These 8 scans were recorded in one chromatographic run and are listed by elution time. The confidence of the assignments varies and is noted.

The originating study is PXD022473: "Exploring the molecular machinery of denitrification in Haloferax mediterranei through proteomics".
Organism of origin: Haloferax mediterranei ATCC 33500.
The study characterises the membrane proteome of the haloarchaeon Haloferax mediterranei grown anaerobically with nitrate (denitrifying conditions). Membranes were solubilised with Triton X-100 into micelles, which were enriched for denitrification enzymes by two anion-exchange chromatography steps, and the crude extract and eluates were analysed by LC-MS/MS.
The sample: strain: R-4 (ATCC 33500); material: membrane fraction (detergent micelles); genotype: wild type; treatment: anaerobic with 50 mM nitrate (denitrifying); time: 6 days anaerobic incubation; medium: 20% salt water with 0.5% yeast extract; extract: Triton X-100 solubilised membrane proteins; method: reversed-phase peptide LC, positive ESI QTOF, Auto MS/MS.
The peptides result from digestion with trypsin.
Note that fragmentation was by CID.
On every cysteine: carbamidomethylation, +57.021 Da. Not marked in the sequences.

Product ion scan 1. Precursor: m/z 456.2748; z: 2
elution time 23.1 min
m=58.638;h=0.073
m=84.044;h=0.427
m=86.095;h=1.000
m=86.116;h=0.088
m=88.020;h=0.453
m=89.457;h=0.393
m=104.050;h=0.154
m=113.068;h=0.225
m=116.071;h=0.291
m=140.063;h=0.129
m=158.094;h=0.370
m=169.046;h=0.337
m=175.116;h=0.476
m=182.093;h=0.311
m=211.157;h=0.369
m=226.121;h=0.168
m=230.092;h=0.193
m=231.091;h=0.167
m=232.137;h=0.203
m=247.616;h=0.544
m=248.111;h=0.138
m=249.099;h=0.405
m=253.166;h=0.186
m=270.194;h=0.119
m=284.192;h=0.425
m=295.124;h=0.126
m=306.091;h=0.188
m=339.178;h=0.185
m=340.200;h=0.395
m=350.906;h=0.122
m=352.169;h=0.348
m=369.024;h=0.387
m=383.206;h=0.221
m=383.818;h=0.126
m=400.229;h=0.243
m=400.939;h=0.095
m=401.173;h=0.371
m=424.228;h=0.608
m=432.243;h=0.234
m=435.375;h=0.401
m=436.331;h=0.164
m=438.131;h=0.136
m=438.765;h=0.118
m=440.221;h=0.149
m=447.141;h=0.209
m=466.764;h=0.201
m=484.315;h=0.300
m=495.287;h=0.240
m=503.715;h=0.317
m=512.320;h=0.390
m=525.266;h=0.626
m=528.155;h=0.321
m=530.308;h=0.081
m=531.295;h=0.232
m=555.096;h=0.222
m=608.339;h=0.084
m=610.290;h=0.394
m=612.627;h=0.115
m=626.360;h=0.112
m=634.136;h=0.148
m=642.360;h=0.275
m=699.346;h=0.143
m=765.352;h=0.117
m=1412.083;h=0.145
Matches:
1. IRLEPQR 45%
Fragment ions:
mz,ion
86.095,immonium L/I
175.116,y1
84.044,immonium E-H2O
512.320,b4
158.094,y1-NH3
642.360,y5
400.229,y3
495.287,b4-NH3
383.206,y3-NH3
253.166,b2-NH3
270.194,b2

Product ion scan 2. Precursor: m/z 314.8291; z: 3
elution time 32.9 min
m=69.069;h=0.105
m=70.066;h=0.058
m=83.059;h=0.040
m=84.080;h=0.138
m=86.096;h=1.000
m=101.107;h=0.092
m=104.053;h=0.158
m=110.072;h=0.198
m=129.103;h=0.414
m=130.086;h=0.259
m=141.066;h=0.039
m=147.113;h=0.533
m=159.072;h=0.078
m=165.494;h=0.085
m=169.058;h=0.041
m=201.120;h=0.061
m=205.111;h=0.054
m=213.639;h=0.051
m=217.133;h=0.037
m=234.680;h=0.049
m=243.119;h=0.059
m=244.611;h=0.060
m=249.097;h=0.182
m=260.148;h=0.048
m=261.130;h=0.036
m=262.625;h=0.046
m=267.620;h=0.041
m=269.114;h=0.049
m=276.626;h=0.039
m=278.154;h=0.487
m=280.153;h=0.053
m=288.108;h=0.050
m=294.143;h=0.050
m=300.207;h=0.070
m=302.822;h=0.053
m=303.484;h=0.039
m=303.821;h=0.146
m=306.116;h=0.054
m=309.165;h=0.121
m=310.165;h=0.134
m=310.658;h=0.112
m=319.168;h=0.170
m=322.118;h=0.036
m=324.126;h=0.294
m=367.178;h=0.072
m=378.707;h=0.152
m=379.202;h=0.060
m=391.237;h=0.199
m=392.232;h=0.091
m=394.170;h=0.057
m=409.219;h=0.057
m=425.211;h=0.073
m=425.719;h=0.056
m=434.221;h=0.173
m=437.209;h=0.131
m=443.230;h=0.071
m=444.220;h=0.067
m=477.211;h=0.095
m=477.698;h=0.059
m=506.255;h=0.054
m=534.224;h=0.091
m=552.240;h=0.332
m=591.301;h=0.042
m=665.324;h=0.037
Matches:
1. GEHLDIMK 99%
Fragment ions:
mz,ion
86.096,immonium L/I
147.113,y1
278.154,y2
129.103,y1-H2O
552.240,b5
324.126,b3
130.086,y1-NH3
391.237,y3
110.072,immonium H
434.221,y7-H2O^2+
104.053,immonium M
378.707,y6^2+
84.080,immonium K-NH3
437.209,b4
101.107,immonium K
534.224,b5-H2O
443.230,y7^2+
409.219,a4
506.255,y4
306.116,b3-H2O
267.620,b5-H2O^2+
169.058,b2-H2O
276.626,b5^2+
665.324,b6
261.130,y2-NH3

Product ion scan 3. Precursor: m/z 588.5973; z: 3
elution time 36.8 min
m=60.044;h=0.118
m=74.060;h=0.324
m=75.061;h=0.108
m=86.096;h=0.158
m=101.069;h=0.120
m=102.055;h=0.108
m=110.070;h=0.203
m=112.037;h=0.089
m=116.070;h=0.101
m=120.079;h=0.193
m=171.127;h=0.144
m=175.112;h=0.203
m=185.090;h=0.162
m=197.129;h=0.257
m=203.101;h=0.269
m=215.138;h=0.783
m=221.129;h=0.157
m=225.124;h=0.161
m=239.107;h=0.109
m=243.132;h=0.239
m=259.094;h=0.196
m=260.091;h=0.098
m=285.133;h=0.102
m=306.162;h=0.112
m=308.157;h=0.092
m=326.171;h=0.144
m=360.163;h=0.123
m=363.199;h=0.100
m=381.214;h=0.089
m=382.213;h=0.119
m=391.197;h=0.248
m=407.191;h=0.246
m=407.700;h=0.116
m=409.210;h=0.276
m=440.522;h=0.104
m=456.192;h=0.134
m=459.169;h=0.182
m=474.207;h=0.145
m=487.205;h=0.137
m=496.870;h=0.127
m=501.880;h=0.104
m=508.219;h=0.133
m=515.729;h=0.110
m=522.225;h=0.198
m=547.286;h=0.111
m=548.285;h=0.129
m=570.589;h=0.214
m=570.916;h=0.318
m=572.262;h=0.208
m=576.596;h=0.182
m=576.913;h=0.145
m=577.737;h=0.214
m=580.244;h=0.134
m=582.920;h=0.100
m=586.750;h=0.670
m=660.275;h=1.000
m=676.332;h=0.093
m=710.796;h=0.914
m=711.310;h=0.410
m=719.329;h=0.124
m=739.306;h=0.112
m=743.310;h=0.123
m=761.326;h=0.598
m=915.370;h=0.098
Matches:
1. ELTTFEDDHEATAER 99%
Fragment ions:
mz,ion
660.275,y11^2+
710.796,y12^2+
215.138,a2
586.750,y10^2+
761.326,y13^2+
74.060,immonium T
203.101,internal TT
407.191,y7^2+
243.132,b2
577.737,y10-H2O^2+
110.070,immonium H
522.225,y9^2+
120.079,immonium F
185.090,internal TT-H2O
225.124,b2-H2O
86.096,immonium L/I
474.207,y12^3+
326.171,b3-H2O
456.192,y8-NH3^2+
547.286,y5
102.055,a1
582.920,prec-NH3^3+
676.332,y6

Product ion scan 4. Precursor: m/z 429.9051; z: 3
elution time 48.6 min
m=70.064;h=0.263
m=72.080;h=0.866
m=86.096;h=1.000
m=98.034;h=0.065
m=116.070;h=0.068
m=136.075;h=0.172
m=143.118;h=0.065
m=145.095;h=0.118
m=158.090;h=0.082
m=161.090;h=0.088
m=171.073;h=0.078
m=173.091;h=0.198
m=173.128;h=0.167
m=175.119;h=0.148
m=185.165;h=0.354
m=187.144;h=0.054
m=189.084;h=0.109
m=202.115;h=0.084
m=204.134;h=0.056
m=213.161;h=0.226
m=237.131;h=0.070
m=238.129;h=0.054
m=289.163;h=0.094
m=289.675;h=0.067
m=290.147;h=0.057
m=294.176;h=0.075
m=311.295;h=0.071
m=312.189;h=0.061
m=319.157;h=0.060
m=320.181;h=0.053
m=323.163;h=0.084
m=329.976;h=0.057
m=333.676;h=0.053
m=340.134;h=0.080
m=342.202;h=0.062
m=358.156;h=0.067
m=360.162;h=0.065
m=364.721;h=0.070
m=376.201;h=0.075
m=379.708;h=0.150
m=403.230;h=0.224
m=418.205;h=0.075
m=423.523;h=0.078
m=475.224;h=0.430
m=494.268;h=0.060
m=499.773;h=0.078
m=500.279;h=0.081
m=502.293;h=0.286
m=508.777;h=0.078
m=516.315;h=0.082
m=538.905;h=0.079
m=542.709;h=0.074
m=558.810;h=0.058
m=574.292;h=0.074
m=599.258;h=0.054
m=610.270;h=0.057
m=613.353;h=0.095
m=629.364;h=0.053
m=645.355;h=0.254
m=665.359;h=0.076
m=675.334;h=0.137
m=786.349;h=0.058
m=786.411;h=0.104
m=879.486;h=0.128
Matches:
1. ATVHTLYVIDR 99%
Fragment ions:
mz,ion
86.096,immonium L/I
72.080,immonium V
185.165,internal VI-CO
502.293,y4
213.161,internal VI
403.230,y3
173.091,b2
136.075,immonium Y
175.119,y1
879.486,y7
145.095,a2
786.411,b7
202.115,y3^2+
158.090,y1-NH3
500.279,y8-H2O^2+ isotope
499.773,y8-H2O^2+
508.777,y8^2+
665.359,y5
237.131,internal VH
290.147,y2

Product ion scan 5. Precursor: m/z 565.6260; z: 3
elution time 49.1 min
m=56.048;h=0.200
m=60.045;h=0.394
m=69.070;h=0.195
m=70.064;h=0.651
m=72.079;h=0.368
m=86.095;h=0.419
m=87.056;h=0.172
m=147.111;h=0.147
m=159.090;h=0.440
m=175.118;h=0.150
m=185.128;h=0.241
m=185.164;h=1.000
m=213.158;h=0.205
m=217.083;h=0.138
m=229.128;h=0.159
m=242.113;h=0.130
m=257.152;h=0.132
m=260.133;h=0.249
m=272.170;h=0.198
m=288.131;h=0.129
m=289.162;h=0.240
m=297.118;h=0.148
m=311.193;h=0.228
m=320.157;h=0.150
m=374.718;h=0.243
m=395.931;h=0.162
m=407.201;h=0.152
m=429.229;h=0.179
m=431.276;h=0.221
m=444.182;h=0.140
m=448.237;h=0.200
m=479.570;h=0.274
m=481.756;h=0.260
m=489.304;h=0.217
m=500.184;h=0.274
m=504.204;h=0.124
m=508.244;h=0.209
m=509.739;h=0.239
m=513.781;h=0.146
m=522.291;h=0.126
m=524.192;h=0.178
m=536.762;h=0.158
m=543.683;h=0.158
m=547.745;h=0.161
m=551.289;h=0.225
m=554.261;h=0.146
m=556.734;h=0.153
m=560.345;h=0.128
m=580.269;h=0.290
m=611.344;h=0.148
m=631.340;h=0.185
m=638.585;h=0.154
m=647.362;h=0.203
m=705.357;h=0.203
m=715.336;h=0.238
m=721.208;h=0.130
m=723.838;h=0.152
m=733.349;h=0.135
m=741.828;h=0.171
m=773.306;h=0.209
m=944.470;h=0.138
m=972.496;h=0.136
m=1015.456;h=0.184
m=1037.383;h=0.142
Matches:
1. VIWTSESGSTSATLQK 90%
Fragment ions:
mz,ion
185.164,a2
159.090,immonium W
86.095,immonium L/I
60.045,immonium S
72.079,immonium V
374.718,y7^2+
489.304,y4
213.158,b2
647.362,y6
147.111,y1
733.349,y14-NH3^2+
560.345,y5
504.204,internal WTSE

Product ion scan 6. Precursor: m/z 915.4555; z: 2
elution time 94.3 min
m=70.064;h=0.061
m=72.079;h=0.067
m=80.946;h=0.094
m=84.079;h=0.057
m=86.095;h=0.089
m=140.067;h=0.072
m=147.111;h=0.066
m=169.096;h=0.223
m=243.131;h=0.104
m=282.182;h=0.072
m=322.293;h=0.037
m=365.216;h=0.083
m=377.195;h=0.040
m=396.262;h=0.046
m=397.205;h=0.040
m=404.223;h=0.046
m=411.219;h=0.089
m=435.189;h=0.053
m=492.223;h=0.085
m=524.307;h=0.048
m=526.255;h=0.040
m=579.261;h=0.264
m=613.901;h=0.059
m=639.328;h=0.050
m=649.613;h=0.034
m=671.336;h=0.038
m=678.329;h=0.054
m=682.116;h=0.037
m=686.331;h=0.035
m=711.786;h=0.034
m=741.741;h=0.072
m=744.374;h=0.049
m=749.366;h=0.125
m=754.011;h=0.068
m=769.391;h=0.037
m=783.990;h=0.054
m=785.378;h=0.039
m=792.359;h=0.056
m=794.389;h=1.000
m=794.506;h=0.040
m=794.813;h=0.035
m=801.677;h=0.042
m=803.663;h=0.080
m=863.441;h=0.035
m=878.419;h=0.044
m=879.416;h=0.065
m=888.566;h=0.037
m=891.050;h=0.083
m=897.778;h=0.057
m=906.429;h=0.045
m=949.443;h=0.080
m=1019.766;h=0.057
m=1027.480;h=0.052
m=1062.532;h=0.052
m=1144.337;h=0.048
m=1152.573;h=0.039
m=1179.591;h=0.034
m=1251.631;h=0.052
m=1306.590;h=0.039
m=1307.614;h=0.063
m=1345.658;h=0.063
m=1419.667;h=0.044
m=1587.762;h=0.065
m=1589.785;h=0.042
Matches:
1. LEPALDELAEAVSDETK 99%
Fragment ions:
mz,ion
794.389,y15^2+
579.261,y5
169.096,internal PA
749.366,y7
243.131,b2
86.095,immonium L/I
411.219,b4
492.223,y4
949.443,y9
282.182,internal PAL
72.079,immonium V
147.111,y1
1587.762,y15
70.064,immonium P
84.079,immonium K-NH3
678.329,y6
1251.631,b12
1062.532,y10
639.328,b6
524.307,b5
906.429,prec-H2O^2+
1419.667,y13
878.419,y8
377.195,y3
397.205,internal PALD
785.378,y15-H2O^2+
1306.590,y12
1152.573,b11
863.441,b8-H2O

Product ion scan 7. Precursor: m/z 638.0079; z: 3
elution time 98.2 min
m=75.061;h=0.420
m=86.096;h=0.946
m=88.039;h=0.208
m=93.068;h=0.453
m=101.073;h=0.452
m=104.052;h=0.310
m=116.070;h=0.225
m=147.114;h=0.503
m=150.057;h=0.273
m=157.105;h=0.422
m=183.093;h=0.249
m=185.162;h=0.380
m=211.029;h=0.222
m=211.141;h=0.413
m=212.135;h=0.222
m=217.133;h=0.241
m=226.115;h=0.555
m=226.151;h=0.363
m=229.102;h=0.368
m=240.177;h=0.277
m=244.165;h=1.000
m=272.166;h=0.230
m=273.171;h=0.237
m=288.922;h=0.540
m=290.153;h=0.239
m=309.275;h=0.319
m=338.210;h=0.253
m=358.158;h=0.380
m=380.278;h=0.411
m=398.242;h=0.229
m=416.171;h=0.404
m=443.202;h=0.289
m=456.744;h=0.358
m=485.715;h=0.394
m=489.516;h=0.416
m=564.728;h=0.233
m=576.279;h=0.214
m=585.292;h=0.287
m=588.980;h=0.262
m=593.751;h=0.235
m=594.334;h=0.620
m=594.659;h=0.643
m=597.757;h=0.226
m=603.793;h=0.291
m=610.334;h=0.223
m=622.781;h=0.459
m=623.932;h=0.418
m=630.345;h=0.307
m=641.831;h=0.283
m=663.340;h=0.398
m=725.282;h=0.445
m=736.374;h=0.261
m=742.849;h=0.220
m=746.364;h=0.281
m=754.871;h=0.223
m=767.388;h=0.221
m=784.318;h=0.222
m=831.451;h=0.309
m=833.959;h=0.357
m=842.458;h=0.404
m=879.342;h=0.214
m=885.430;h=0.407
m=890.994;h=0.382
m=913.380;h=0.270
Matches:
1. MPQVLDKVEEILGSEPK 90%
Fragment ions:
mz,ion
244.165,y2
86.096,immonium L/I
147.114,y1
842.458,y15^2+
663.340,y12-H2O^2+
890.994,y16^2+
358.158,internal VEE
229.102,b2
833.959,y15-NH3^2+
104.052,immonium M
630.345,y6
585.292,b10^2+
641.831,b11^2+
88.039,immonium D

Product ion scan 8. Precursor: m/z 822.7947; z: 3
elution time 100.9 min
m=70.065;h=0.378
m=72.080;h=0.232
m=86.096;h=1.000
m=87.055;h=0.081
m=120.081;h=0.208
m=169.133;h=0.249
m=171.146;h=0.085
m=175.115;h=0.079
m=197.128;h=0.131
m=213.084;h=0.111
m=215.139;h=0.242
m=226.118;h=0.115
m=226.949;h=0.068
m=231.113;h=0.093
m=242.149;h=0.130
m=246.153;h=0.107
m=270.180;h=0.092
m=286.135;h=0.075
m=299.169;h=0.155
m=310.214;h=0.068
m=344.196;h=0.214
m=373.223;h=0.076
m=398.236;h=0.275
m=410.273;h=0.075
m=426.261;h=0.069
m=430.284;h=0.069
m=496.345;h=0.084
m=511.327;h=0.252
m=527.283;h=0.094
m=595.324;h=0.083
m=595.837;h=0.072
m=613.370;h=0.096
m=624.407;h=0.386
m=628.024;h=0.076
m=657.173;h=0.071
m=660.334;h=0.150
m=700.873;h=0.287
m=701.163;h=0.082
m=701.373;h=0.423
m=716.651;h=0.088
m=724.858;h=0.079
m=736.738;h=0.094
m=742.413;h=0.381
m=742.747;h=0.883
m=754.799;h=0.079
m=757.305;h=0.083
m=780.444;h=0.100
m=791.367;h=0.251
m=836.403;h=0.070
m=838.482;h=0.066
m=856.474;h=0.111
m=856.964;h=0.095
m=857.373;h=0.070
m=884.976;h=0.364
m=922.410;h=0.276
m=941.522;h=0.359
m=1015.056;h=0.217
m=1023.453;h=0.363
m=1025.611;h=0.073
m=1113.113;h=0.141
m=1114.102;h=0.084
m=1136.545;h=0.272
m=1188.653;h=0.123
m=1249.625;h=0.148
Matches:
1. GALPVFLGGDNSLTVANVKPLLDR 90%
Fragment ions:
mz,ion
86.096,immonium L/I
742.747,y21^3+ isotope
742.413,y21^3+
70.065,immonium P
884.976,y17^2+
941.522,y18^2+
72.080,immonium V
1015.056,y19^2+
344.196,internal PVF
120.081,immonium F
1113.113,y21^2+
242.149,b3
856.474,y16^2+
613.370,y5
87.055,immonium N
1025.611,y9
310.214,internal LPV